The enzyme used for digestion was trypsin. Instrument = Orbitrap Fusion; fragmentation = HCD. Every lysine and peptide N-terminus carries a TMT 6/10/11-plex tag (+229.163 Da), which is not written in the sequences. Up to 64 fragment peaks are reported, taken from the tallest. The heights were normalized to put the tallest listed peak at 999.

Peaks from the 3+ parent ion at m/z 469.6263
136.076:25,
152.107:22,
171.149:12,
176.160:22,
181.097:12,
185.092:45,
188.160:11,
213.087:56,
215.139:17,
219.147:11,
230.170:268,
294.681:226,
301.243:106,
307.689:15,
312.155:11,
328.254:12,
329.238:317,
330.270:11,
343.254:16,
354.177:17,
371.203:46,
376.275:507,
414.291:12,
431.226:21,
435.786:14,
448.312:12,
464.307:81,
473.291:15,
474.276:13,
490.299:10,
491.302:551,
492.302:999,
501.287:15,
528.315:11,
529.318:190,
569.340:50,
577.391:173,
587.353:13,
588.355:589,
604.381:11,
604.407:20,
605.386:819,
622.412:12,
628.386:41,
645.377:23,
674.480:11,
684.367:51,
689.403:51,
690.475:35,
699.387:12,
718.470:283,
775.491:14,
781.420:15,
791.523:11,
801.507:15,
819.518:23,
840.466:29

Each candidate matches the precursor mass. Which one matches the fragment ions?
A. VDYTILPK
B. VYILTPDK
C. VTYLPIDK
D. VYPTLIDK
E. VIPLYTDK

Candidate B. Compare the matched b and y ions: 2 for A, 10 for B, 4 for C, 5 for D and 3 for E.

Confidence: very high, 99%
Peaks accounted for: 376.275 y1 +K | 491.302 y2 +D | 588.355 y3 +P | 294.681 y3++ | 689.403 y4 +T | 329.238 b1 +V | 492.302 b2 +Y | 605.386 b3 +I | 718.470 b4 +L | 819.518 b5 +T | 473.291 y2-H2O | 474.276 y2-NH3 | 801.507 b5-H2O | 301.243 a1 | 464.307 a2 | 577.391 a3 | 690.475 a4 | 791.523 a5 | 185.092 int. PD-CO | 213.087 int. PD | 215.139 int. LT | 136.076 Imm-Y | 230.170 whole tag